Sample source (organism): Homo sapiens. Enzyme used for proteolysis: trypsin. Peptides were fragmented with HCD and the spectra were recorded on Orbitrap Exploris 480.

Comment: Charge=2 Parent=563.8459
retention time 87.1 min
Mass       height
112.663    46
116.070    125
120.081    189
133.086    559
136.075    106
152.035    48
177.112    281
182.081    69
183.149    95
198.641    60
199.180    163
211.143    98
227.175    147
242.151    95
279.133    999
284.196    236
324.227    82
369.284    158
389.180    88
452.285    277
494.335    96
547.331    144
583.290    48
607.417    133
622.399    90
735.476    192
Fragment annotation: 182.081 y1; 279.133 y2; 227.175 b2; 284.196 b3; 494.335 b5; 607.417 b6; 389.180 y3-H2O; 199.180 a2; 183.149 int. IP-CO; 211.143 int. IP; 242.151 int. LQ; 324.227 int. IPL; 452.285 int. PLLQ; 136.075 imm Y
Ranking:
1) LLGIPLLQPY, 99%
Formula: C56H91N11O13
Theoretical neutral mass: 1125.6798 Da
Error: -2.2 ppm
Explained intensity: 58%
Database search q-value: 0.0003
Protein's organism: Homo sapiens
Precursor neutral mass: 1125.677 Da
Stretches of unproven order: I4-P5, L7-Q8